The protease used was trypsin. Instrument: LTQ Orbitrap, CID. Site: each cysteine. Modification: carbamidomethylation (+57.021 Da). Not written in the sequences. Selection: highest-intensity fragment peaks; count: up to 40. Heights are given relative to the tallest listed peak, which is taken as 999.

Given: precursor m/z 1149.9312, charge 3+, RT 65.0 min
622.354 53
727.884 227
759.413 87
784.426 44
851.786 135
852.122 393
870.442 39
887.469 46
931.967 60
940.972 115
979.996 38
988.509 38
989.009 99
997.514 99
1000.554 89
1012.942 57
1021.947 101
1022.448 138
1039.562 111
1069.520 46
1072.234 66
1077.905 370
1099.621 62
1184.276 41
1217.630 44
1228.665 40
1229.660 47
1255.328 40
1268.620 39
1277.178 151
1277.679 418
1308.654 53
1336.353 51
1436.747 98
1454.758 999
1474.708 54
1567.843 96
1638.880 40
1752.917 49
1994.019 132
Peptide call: TN[Deamidated]DRPSIGNLAGANSLLNALPEEVIQHTFNLK
Certainty: 50%
Competing matches: TNDRPSIGN[Deamidated]LAGANSLLNALPEEVIQHTFNLK, 30%
The doubt is over which residue is modified.
Precursor neutral mass: 3446.772 Da
Assignments (best match):
622.354 53 y5+
727.884 227 y12++
759.413 87 y6+
784.426 44 y13++
851.786 135 ?
852.122 393 ?
870.442 39 y7-NH3+
887.469 46 y7+
931.967 60 b19-H2O++
940.972 115 b19++
979.996 38 ?
988.509 38 b20-H2O++
989.009 99 b20-NH3++
997.514 99 b20++
1000.554 89 y8+
1012.942 57 ?
1021.947 101 ?
1022.448 138 ?
1039.562 111 y29+++
1069.520 46 b10+
1072.234 66 ?
1077.905 370 y30+++
1099.621 62 y9+
1184.276 41 ?
1217.630 44 ?
1228.665 40 y10+
1229.660 47 y10+ 13C
1255.328 40 ?
1268.620 39 b13+
1277.178 151 ?
1277.679 418 ?
1308.654 53 ?
1336.353 51 ?
1436.747 98 y12-H2O+
1454.758 999 y12+
1474.708 54 ?
1567.843 96 y13+
1638.880 40 y14+
1752.917 49 y15+
1994.019 132 b20+